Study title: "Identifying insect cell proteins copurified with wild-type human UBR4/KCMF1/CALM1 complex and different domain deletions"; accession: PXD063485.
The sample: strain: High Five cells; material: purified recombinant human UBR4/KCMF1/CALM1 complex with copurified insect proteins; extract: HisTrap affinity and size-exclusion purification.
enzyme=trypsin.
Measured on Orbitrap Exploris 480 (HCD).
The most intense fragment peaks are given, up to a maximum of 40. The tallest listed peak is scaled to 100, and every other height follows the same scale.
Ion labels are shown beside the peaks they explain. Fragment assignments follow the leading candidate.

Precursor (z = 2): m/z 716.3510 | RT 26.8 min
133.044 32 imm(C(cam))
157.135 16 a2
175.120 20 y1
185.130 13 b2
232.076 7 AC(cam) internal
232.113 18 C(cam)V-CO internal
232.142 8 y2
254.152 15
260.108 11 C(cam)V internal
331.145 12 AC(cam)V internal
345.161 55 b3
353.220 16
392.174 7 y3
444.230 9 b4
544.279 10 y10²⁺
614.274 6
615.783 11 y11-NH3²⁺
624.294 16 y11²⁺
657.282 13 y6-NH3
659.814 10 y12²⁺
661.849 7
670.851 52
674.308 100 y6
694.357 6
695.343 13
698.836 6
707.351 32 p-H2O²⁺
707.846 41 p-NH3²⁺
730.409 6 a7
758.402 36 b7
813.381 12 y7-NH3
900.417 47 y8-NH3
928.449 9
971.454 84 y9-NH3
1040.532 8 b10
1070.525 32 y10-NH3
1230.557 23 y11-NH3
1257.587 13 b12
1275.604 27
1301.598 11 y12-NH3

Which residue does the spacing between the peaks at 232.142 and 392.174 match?
Subtraction gives 160.032, which matches the residue mass of cysteine (C) with carbamidomethylation (160.031).

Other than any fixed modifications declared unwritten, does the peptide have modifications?
Yes, list carbamidomethylation on C3 and carbamidomethylation on C11.

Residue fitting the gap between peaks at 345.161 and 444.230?
Between the peaks lies a gap of 99.069, matching valine (V), for which the residue mass is 99.068.

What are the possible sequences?
#1 LAC(cam)VASRPGQC(cam)GR: 0.99

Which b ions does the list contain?
b2, b3, b4, b7, b10 and b12.

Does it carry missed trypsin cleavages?
Missed sites: 0.

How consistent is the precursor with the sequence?
Calculated m/z 716.3508 implies an error of +0.3 ppm.